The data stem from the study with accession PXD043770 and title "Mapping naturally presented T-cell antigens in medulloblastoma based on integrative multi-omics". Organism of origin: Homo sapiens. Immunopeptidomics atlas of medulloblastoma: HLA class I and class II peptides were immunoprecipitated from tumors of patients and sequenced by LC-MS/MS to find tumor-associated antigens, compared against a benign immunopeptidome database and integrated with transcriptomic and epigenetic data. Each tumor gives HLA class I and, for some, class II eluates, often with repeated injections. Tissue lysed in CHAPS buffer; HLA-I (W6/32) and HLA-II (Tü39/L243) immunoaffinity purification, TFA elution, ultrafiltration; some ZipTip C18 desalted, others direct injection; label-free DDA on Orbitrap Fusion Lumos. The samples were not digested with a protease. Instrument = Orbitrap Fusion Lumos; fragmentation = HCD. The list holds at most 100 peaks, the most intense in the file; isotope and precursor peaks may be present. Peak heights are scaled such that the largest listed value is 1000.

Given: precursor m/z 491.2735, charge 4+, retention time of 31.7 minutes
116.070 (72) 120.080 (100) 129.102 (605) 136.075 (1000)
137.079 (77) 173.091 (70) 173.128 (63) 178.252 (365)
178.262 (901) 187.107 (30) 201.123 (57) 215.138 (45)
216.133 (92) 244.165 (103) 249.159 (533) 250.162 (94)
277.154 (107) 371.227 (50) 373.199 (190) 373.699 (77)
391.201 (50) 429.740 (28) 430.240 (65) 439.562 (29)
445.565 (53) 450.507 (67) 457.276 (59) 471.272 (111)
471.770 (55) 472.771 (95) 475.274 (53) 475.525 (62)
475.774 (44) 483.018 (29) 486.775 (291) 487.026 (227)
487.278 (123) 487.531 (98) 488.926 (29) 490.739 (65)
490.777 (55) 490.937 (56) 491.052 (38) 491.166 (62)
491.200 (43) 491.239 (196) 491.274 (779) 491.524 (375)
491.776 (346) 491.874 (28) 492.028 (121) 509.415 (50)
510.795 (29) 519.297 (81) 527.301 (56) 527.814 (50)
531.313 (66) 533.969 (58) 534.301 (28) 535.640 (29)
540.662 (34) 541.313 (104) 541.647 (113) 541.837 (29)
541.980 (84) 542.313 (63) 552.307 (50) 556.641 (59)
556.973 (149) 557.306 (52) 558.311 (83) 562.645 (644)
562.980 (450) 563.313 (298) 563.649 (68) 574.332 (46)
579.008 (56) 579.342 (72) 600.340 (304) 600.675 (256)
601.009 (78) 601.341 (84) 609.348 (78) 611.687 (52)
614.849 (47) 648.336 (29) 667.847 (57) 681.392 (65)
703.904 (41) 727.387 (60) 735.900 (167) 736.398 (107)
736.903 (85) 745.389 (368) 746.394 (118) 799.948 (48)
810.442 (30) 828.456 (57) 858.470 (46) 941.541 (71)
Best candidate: YLSKNQLKELPEKM[+15.9949]PK [0.99]
Elemental formula: C88H148N22O26S
Bonds covered: 12 of 15
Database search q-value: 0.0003
Protein's organism: Homo sapiens
Measured neutral mass: 1961.065 Da
Residues the ladder does not order: N5-Q6, K8-E9, P15-K16
Peak identities: 136.075 imm Y, 491.274 p⁴⁺, 562.645 y14³⁺, 129.102 y1-H2O, 249.159 a2, 562.980 y14³⁺ M+1, 491.524 p⁴⁺ M+1, 745.389 y6, 491.776 p⁴⁺ M+2, 600.340 y15³⁺, 563.313 y14³⁺ M+2, 486.775 p-H2O⁴⁺, 600.675 y15³⁺ M+1, 487.026 p-H2O⁴⁺ M+1, 373.199 y6²⁺, 735.900 y12²⁺, 487.278 p-H2O⁴⁺ M+2, 492.028 p⁴⁺ M+3, 746.394 y6 M+1, 277.154 b2, 736.398 y12²⁺ M+1, 244.165 y2, 487.531 p-H2O⁴⁺ M+3, 250.162 a2 M+1, 216.133 internal SK, 736.903 y12²⁺ M+2, 601.341 y15³⁺ M+3, 558.311 y9²⁺, 519.297 y4, 601.009 y15³⁺ M+2, 609.348 b10²⁺, 373.699 y6²⁺ M+1, 137.079 imm Y M+1, 563.649 y14³⁺ M+3, 450.507 y15⁴⁺, 681.392 y6-CH4SO, 173.128 internal LS-CO, 475.525 p-CH4SO⁴⁺ M+1, 201.123 internal LS, 475.274 p-CH4SO⁴⁺, 371.227 internal LKE, 391.201 y3, 799.948 y13²⁺, 614.849 y10²⁺, 858.470 y7, 475.774 p-CH4SO⁴⁺ M+2, 703.904 y12-CH4SO²⁺, 648.336 y5, 429.740 y7²⁺